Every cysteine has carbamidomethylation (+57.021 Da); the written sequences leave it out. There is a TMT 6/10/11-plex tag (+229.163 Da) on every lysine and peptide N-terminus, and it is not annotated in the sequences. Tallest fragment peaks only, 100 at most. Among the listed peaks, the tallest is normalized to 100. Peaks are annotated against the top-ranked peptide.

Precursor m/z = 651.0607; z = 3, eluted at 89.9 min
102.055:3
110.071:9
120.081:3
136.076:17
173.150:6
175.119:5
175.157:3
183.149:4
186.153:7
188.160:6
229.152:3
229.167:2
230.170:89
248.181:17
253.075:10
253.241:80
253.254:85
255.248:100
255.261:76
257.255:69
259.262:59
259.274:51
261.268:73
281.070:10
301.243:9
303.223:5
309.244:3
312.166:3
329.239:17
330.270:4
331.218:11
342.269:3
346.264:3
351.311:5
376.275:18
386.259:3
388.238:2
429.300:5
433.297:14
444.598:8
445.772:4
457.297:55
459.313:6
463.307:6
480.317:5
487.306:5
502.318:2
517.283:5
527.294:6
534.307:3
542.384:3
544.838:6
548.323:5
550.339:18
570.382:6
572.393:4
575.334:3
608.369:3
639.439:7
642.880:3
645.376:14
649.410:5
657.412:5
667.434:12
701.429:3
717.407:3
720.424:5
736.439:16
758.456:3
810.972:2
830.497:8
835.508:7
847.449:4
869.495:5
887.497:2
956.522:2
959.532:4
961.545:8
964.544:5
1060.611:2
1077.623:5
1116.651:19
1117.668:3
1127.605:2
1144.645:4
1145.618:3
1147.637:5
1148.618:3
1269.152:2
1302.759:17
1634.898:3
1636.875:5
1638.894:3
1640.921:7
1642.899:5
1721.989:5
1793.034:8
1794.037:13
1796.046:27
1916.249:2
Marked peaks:
* 102.06 = imm E
* 230.17 = tag ion
* 303.22 = a1
* 331.22 = b1
* 376.28 = y1
* 388.24 = b2
* 463.31 = y2
* 517.28 = b3
* 550.34 = y3
* 608.37 = b7²⁺
* 642.88 = b8-H2O²⁺
* 645.38 = prec-NH3³⁺
* 649.41 = y4
* 701.43 = b9²⁺
* 736.44 = y5
* 810.97 = y11²⁺
* 835.51 = y6
* 964.54 = y7
* 1060.61 = y8-NH3
* 1077.62 = y8
* 1116.65 = b6
* 1302.76 = b8
Putative peptide: TGEKLEVSVSSK
Chance of being right: 90%
Lower-ranked matches: none
PTMs: only the fixed ones
Calculated monoisotopic mass: 1950.1606 Da
Backbone bonds with an ion: 11 of 11
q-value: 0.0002

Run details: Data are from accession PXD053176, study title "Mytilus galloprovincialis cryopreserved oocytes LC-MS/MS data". Material from Mytilus galloprovincialis was analysed. Protein extraction, acetone precipitation, TCEP reduction, iodoacetamide alkylation, trypsin digestion, TMT10plex labelling, multiplexing and pre-fractionation into 8 fractions; LC-ESI-MS/MS on an LTQ Orbitrap Elite. The protease here was trypsin. MS used: LTQ Orbitrap Elite.